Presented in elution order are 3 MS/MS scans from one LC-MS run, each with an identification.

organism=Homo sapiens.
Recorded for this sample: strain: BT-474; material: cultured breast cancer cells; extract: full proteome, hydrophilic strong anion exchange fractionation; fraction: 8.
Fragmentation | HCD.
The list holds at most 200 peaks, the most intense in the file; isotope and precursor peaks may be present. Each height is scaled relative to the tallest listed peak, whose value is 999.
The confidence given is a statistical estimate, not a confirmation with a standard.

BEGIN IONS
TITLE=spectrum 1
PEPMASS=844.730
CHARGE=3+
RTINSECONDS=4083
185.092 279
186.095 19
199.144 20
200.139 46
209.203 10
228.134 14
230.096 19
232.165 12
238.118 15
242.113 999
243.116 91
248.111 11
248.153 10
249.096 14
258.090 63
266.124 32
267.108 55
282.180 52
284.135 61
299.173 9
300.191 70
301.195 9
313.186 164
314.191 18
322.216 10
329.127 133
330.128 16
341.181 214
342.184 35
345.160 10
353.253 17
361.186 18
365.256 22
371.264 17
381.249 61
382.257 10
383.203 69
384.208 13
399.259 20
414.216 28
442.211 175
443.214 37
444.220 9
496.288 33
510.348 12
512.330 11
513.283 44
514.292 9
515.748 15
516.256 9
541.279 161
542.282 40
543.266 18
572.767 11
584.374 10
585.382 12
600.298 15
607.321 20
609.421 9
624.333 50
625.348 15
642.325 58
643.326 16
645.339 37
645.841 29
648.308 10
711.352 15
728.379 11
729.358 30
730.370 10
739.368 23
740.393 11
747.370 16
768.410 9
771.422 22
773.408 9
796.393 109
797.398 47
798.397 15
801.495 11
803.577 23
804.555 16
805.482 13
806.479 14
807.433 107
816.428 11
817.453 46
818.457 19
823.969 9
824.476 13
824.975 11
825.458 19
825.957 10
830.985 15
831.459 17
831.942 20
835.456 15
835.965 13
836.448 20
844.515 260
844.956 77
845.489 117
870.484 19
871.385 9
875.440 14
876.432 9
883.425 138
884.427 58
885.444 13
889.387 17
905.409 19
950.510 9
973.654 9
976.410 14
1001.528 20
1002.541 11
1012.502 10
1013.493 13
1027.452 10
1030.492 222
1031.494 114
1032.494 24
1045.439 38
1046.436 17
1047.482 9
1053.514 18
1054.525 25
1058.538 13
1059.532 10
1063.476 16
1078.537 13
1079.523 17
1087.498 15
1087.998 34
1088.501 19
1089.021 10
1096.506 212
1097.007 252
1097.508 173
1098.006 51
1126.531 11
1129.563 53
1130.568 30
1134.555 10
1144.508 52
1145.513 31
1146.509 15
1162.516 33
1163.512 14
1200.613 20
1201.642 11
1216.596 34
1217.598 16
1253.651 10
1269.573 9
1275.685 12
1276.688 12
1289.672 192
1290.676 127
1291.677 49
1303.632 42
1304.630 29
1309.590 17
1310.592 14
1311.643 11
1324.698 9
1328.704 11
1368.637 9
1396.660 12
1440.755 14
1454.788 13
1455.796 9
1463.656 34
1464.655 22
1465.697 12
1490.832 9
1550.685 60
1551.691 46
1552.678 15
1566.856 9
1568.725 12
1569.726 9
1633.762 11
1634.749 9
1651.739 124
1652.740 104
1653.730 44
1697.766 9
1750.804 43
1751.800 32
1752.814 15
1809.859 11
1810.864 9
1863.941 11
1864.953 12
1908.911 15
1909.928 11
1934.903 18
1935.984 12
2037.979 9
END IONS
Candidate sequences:
  (ac)-AAGVPC(cam)ALVTSC(cam)SSVFSGDQLVQH	secure
Bonds covered: 17 of 23
Protein's organism: Homo sapiens
Fragment annotation: 284.135 y_2 | 383.203 y_3 | 496.288 y_4 | 739.368 y_6 | 796.393 y_7 | 883.425 y_8 | 442.211 y_8 2+ | 1030.492 y_9 | 515.748 y_9 2+ | 1129.563 y_10 | 1216.596 y_11 | 1303.632 y_12 | 1463.656 y_13 | 1550.685 y_14 | 1651.739 y_15 | 1750.804 y_16 | 1096.506 y_20 2+ | 185.092 b_2 | 242.113 b_3 | 341.181 b_4 | 266.124 y_2-H2O | 267.108 y_2-NH3 | 607.321 y_5-NH3 | 361.186 y_6-H2O 2+ | 1087.498 y_20-H2O 2+ | 1087.998 y_20-NH3 2+ | 313.186 a_4 | 200.139 internal-VQ-CO | 228.134 internal-VQ | 230.096 internal-PC(cam)-CO | 258.090 internal-PC(cam) | 329.127 internal-PC(cam)A | 345.160 internal-C(cam)AL | 541.279 internal-PC(cam)ALV | 642.325 internal-PC(cam)ALVT | 186.095 b_2 M+1 | 243.116 b_3 M+1 | 314.191 a_4 M+1 | 330.128 internal-PC(cam)A M+1 | 342.184 b_4 M+1 | 384.208 y_3 M+1 | 542.282 internal-PC(cam)ALV M+1 | 643.326 internal-PC(cam)ALVT M+1 | 797.398 y_7 M+1 | 798.397 y_7 M+2 | 884.427 y_8 M+1 | 1031.494 y_9 M+1 | 1032.494 y_9 M+2 | 1088.501 y_20-NH3 2+ M+1 | 1097.007 y_20 2+ M+1 | 1097.508 y_20 2+ M+2 | 1098.006 y_20 2+ M+3 | 1130.568 y_10 M+1 | 1217.598 y_11 M+1 | 1304.630 y_12 M+1 | 1464.655 y_13 M+1 | 1551.691 y_14 M+1 | 1652.740 y_15 M+1 | 1653.730 y_15 M+2 | 1751.800 y_16 M+1 | 1752.814 y_16 M+2

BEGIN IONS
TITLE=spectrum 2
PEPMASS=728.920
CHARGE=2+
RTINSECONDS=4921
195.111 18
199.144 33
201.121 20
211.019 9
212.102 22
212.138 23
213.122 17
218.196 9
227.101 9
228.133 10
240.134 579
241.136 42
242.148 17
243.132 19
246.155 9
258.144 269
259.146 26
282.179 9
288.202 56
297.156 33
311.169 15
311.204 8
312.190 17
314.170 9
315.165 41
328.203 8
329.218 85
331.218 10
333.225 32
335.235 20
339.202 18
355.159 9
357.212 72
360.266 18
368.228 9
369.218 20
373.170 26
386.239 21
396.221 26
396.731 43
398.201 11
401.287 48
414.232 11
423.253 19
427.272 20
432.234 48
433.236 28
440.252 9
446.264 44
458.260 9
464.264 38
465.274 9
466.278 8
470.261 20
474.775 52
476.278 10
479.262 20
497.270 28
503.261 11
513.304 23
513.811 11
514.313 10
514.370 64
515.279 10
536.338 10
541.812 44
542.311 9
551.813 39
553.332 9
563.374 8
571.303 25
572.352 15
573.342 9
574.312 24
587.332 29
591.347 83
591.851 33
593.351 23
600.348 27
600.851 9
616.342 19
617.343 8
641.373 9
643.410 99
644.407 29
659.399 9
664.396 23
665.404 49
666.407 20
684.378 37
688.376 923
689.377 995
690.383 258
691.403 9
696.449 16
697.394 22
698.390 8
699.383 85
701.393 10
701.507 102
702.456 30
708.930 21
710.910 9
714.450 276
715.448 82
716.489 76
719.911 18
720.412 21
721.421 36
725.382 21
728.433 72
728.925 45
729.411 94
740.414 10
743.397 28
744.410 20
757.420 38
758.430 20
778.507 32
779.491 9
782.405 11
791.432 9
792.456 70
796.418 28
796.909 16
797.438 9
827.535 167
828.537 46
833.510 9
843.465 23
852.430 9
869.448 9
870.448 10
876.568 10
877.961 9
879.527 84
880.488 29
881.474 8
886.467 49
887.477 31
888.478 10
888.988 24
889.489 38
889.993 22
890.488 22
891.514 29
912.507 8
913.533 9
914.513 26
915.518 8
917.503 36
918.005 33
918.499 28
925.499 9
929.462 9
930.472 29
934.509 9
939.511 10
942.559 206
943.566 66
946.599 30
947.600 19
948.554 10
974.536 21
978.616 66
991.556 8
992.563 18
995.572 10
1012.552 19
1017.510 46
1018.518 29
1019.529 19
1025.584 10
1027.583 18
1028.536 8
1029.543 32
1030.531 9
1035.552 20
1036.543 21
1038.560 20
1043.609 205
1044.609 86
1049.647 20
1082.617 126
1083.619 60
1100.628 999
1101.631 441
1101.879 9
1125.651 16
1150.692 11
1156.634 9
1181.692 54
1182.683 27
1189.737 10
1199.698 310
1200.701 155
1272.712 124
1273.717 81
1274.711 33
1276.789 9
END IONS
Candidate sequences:
  GTVVGTDIAELLLR	secure
Bonds covered: 10 of 13
Protein's organism: Homo sapiens
Fragment annotation: 288.202 y_2 | 401.287 y_3 | 514.370 y_4 | 643.410 y_5 | 714.450 y_6 | 827.535 y_7 | 942.559 y_8 | 1043.609 y_9 | 1100.628 y_10 | 1199.698 y_11 | 600.348 y_11 2+ | 258.144 b_3 | 357.212 b_4 | 414.232 b_5 | 515.279 b_6 | 743.397 b_8 | 513.304 y_9-H2O 2+ | 1082.617 y_10-H2O | 541.812 y_10-H2O 2+ | 1181.692 y_11-H2O | 591.347 y_11-H2O 2+ | 641.373 y_12-NH3 2+ | 691.403 y_13-H2O 2+ | 240.134 b_3-H2O | 339.202 b_4-H2O | 396.221 b_5-H2O | 497.270 b_6-H2O | 725.382 b_8-H2O | 796.418 b_9-H2O | 329.218 a_4 | 386.239 a_5 | 719.911 p-H2O 2+ | 720.412 p-NH3 2+ | 728.925 p 2+ | 199.144 internal-VV | 201.121 internal-TV | 243.132 internal-EL | 314.170 internal-IAE | 373.170 internal-VGTD | 241.136 b_3-H2O M+1 | 259.146 b_3 M+1 | 513.811 y_9-H2O 2+ M+1 | 514.313 y_9-H2O 2+ M+2 | 542.311 y_10-H2O 2+ M+1 | 591.851 y_11-H2O 2+ M+1 | 600.851 y_11 2+ M+1 | 715.448 y_6 M+1 | 828.537 y_7 M+1 | 943.566 y_8 M+1 | 1044.609 y_9 M+1 | 1083.619 y_10-H2O M+1 | 1101.631 y_10 M+1 | 1200.701 y_11 M+1

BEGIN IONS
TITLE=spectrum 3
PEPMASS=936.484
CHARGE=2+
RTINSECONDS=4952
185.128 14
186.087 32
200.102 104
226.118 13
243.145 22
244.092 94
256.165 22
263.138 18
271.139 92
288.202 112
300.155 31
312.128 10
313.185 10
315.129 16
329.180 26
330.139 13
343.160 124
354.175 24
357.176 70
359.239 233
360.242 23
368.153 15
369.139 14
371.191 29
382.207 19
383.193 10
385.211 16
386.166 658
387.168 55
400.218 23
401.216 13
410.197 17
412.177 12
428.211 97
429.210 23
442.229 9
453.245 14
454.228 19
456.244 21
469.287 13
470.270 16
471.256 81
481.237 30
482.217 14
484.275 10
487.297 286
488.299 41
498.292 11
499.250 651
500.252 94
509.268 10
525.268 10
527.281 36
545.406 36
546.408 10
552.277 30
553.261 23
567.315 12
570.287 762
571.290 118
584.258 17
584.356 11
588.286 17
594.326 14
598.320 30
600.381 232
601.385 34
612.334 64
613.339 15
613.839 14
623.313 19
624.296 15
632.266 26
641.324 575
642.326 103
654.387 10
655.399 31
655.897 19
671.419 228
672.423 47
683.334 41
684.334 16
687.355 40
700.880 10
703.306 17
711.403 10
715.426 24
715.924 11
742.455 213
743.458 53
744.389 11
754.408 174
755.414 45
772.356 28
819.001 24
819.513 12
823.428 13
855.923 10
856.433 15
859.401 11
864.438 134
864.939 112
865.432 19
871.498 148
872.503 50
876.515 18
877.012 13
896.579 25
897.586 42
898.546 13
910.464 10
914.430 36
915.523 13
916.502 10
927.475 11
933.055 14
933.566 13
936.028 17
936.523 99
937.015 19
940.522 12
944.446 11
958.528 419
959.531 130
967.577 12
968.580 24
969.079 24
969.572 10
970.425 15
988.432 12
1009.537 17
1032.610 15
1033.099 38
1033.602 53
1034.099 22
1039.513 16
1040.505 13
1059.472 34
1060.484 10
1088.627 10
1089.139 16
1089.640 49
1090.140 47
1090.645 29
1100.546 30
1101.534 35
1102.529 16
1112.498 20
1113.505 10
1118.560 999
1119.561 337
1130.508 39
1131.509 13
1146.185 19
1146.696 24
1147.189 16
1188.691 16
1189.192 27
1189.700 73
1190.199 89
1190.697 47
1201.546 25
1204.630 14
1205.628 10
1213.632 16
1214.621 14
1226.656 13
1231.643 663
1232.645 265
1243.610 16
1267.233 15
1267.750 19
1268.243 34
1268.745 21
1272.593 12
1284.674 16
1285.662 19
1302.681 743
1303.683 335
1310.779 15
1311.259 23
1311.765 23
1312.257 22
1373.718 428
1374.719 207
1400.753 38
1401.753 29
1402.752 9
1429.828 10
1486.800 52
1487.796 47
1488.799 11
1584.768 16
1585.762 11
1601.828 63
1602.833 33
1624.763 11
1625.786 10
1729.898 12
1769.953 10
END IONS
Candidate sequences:
  (carb)-VGADLAALC(cam)SEAALQAIR	secure
Bonds covered: 16 of 17
Protein's organism: Homo sapiens
Fragment annotation: 288.202 y_2 | 359.239 y_3 | 487.297 y_4 | 600.381 y_5 | 671.419 y_6 | 742.455 y_7 | 871.498 y_8 | 958.528 y_9 | 1118.560 y_10 | 1231.643 y_11 | 1302.681 y_12 | 1373.718 y_13 | 1486.800 y_14 | 1601.828 y_15 | 1729.898 y_17 | 200.102 b_2 | 271.139 b_3 | 386.166 b_4 | 499.250 b_5 | 570.287 b_6 | 641.324 b_7 | 754.408 b_8 | 914.430 b_9 | 1130.508 b_11 | 1201.546 b_12 | 1272.593 b_13 | 1584.768 b_16 | 469.287 y_4-H2O | 470.270 y_4-NH3 | 654.387 y_6-NH3 | 940.522 y_9-H2O | 471.256 y_9-NH3 2+ | 1100.546 y_10-H2O | 1101.534 y_10-NH3 | 1213.632 y_11-H2O | 1284.674 y_12-H2O | 1285.662 y_12-NH3 | 368.153 b_4-H2O | 481.237 b_5-H2O | 552.277 b_6-H2O | 623.313 b_7-H2O | 1112.498 b_11-H2O | 243.145 a_3 | 927.475 p-H2O 2+ | 185.128 internal-LA | 244.092 internal-GAD | 256.165 internal-LAA | 300.155 internal-ADL | 313.185 internal-ALQ | 357.176 internal-GADL | 371.191 internal-ADLA | 360.242 y_3 M+1 | 387.168 b_4 M+1 | 488.299 y_4 M+1 | 500.252 b_5 M+1 | 571.290 b_6 M+1 | 601.385 y_5 M+1 | 642.326 b_7 M+1 | 672.423 y_6 M+1 | 743.458 y_7 M+1 | 755.414 b_8 M+1 | 872.503 y_8 M+1 | 959.531 y_9 M+1 | 1102.529 y_10-NH3 M+1 | 1113.505 b_11-H2O M+1 | 1119.561 y_10 M+1 | 1131.509 b_11 M+1 | 1232.645 y_11 M+1 | 1303.683 y_12 M+1 | 1374.719 y_13 M+1 | 1487.796 y_14 M+1 | 1488.799 y_14 M+2 | 1585.762 b_16 M+1 | 1602.833 y_15 M+1